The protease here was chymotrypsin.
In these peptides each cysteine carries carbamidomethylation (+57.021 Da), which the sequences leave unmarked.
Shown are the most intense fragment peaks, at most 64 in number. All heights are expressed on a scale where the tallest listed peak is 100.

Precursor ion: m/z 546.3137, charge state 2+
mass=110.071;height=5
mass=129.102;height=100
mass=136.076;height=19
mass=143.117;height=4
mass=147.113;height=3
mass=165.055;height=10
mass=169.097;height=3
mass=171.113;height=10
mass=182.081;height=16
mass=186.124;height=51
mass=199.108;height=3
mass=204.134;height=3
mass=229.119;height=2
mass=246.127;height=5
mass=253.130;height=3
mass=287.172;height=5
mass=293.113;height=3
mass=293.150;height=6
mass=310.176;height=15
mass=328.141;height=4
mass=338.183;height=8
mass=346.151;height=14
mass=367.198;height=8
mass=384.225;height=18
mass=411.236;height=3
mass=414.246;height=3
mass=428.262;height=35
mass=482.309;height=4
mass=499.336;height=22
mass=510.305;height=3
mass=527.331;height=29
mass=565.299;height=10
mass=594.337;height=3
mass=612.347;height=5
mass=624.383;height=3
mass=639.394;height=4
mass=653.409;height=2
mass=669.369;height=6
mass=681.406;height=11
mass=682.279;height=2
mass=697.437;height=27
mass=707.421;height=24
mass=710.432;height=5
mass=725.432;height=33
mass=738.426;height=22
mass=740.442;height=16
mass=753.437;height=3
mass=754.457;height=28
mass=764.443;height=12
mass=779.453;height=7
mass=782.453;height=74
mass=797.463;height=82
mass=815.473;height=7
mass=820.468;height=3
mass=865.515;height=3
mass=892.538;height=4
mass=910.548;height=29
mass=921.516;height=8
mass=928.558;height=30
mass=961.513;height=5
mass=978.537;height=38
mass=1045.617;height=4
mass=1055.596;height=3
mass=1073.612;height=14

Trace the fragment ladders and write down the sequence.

Precursor (2+) at m/z 546.3137: neutral mass 1090.613 Da.

y-ion series, C-terminus onward, starting at 19.018 (water plus a proton):
y1 182.081: +163.063 = Y
y2 310.176: +128.095 = K
y3 367.198: +57.022 = G
y5 565.299: +198.101 = a gap, perhaps P + T
y7 820.468: +255.169 = a gap, perhaps R + V
y8 921.516: +101.048 = T
y9 978.537: +57.021 = G
Subtract the last y ion from the whole peptide (MH+): 113.08 = L/I

b-ion series, N-terminus onward, starting at 1.007 (a proton):
b2 171.113: +170.106 = a gap, perhaps A + V, or G + L/I
b4 428.262: +257.149 = a gap, perhaps E + K, or R + T
b5 527.331: +99.069 = V
b6 624.383: +97.052 = P
b7 725.432: +101.049 = T
b8 782.453: +57.021 = G
b9 910.548: +128.095 = K
The whole peptide (MH+ - H2O) lies 163.06 above the last b ion, matching Y

The complement of y 820.468 lies 156.10 from b 428.262: R

The sequence assigned to this spectrum is IGTRVPTGKY, and its computed mass is 1090.613 Da. The mass differences alone cannot distinguish L from I.

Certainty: confident
Fragment assignments:
| m/z | ion |
|---|---|
| 182.081 | y1 +Y |
| 310.176 | y2 +K |
| 367.198 | y3 +G |
| 565.299 | y5 +PT |
| 820.468 | y7 +RV |
| 921.516 | y8 +T |
| 978.537 | y9 +G |
| 171.113 | b2 +IG |
| 428.262 | b4 +TR |
| 527.331 | b5 +V |
| 624.383 | b6 +P |
| 725.432 | b7 +T |
| 782.453 | b8 +G |
| 910.548 | b9 +K |
| 293.150 | y2-17 |
| 961.513 | y9-17 |
| 411.236 | b4-17 |
| 510.305 | b5-17 |
| 707.421 | b7-18 |
| 764.443 | b8-18 |
| 892.538 | b9-18 |
| 143.117 | a2 |
| 499.336 | a5 |
| 697.437 | a7 |
| 754.457 | a8 |
| 186.124 | int GK |
| 199.108 | int PT |
| 287.172 | int TGK |
| 384.225 | int PTGK |
| 414.246 | int GTRV |
| 136.076 | Imm-Y |